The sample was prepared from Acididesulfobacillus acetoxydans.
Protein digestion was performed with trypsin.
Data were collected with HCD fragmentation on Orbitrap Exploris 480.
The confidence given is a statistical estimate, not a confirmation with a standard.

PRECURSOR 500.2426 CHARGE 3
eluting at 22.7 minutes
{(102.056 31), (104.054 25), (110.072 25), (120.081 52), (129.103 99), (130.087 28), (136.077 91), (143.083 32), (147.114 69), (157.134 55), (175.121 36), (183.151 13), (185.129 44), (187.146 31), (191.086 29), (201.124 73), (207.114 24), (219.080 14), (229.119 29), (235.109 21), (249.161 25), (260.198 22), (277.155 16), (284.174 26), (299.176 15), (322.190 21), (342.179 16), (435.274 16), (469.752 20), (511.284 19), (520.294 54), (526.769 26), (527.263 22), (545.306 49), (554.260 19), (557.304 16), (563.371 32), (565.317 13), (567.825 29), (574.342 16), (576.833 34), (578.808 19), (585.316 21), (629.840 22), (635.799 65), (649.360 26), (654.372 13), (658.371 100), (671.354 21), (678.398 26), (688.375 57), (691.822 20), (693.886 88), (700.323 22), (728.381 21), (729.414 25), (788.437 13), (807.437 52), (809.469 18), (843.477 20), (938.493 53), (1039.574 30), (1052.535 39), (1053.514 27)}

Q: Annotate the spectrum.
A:
201.124 a2
635.799 y10 2+
938.493 y7
120.081 imm F
807.437 y6
1052.535 y8
175.121 y1
563.371 y4
102.056 imm E
229.119 b2
526.769 y8 2+
678.398 y5
104.054 imm M
700.323 y11 2+
322.190 y2
469.752 y7 2+
691.822 y11-NH3 2+
435.274 y3

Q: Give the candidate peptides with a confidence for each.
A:
1. VESMNMEDKIFR	99%

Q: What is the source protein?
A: Transcription termination/antitermination protein NusG (nusG, A0A8S0W1Y4), residues 26 to 37.